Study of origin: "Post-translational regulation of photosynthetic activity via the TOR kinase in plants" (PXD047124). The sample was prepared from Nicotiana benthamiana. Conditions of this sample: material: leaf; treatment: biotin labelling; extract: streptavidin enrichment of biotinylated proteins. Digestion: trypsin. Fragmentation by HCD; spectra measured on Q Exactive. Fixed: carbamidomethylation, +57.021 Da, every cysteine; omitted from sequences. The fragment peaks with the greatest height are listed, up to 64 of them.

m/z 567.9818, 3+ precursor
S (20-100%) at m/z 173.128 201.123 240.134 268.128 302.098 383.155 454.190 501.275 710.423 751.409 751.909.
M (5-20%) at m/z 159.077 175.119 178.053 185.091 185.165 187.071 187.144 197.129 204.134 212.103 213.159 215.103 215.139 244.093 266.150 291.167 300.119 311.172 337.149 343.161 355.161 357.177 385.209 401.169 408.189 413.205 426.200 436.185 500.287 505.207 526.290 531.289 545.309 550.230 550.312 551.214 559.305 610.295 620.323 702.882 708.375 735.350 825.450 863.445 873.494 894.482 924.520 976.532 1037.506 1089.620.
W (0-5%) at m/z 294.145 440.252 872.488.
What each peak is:
* 173.13 = a2
* 201.12 = b2
* 204.13 = y2
* 291.17 = y3
* 300.12 = internal PSD
* 385.21 = b4
* 401.17 = internal TPSD
* 413.21 = internal PSDI
* 501.28 = y14+++
* 526.29 = internal PSDIL
* 545.31 = y10++
* 620.32 = y6
* 702.88 = y13++
* 735.35 = y7
* 751.41 = y14++
* 751.91 = y14++ 13C
* 863.45 = y8
* 976.53 = y9
* 1089.62 = y10
Peptide call: VTPSDILLKDSEISGK 99%
Mods: none; Chemical formula: C74H128N18O27; Monoisotopic mass: 1700.9196 Da; Precursor mass error: +2.3 ppm; Explained intensity: 32%; Bonds covered: 10 of 15; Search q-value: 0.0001